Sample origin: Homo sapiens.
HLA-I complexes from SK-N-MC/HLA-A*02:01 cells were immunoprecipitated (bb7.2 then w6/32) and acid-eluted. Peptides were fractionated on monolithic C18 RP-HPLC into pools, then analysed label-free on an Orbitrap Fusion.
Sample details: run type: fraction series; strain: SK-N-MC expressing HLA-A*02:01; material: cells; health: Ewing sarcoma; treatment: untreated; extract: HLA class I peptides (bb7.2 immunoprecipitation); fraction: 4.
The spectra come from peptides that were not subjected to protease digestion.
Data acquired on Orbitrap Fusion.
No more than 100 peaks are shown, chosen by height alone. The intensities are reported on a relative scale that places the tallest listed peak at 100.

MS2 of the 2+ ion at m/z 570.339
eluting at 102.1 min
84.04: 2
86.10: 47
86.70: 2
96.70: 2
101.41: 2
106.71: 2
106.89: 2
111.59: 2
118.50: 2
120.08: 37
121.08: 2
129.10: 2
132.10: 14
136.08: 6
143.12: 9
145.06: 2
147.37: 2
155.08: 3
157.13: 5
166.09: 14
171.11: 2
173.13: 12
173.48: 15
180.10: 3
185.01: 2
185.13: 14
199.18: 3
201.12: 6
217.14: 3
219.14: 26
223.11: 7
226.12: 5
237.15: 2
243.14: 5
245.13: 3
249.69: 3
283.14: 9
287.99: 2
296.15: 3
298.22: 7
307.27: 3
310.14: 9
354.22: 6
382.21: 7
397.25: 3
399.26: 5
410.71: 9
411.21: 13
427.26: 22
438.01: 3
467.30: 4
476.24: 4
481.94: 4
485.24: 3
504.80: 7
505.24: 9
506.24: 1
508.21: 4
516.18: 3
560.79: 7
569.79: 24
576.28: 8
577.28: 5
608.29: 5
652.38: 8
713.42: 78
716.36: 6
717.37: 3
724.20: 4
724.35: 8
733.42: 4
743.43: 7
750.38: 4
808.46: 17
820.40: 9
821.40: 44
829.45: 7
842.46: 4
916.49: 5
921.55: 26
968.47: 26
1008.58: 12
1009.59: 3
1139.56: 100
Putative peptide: ALLEPGAGVLSI (99%)
Modified residues: none; Formula: C52H90N12O16; Intensity explained: 38%; Observed mass: 1138.663 Da; Residues the ladder does not order: A1-L2, P5-A7, G8-V9
Ion assignments:
- 132.10: y1
- 219.14: y2
- 713.42: y8
- 842.46: y9
- 185.13: b2
- 298.22: b3
- 427.26: b4
- 652.38: b7
- 808.46: b9
- 921.55: b10
- 1008.58: b11
- 201.12: y2-H2O
- 157.13: a2
- 399.26: a4
- 226.12: PGA internal
- 283.14: PGAG internal
- 382.21: PGAGV internal
- 84.04: imm E-H2O
- 86.10: imm L/I
- 1009.59: b11 13C